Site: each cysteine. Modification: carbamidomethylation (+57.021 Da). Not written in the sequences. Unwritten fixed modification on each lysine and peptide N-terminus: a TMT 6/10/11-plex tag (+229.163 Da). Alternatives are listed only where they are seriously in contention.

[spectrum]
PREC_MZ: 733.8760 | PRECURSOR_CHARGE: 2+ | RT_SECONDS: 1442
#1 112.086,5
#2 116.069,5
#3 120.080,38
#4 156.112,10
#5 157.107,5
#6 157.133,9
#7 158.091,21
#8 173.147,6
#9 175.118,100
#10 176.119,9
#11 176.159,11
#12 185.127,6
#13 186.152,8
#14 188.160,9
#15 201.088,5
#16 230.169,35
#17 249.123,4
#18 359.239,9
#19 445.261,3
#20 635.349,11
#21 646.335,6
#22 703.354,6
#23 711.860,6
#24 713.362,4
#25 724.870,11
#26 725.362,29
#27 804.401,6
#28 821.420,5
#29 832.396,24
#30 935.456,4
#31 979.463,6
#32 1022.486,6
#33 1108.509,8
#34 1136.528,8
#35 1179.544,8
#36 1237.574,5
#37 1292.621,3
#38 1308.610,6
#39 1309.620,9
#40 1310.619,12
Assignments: 175.12 -> y1+ | 120.08 -> F immonium | 230.17 -> whole tag | 725.36 -> prec-NH3++ | 832.40 -> b6+ | 158.09 -> y1-NH3+ | 635.35 -> y5+ | 724.87 -> prec-H2O++ | 157.13 -> internal-AL-CO | 359.24 -> y3+ | 1179.54 -> b9+ | 1108.51 -> b8+ | 1136.53 -> y10+ | 804.40 -> a6+ | 703.35 -> b5+ | 646.34 -> b4+ | 1022.49 -> y9+ | 185.13 -> internal-AL | 979.46 -> b7+ | 157.11 -> y1-H2O+ | 821.42 -> y7+ | 201.09 -> internal-EA | 112.09 -> R-NH3 immonium | 935.46 -> y8+ | 445.26 -> b2+ | 1292.62 -> b10+
Candidates, best first:
- TNSNGEFEALR: 0.99
Modifications: only the fixed ones; Matched intensity: 78%; Residues whose order the peaks leave open: none

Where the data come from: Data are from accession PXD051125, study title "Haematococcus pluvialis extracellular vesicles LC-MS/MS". For digestion, trypsin was used.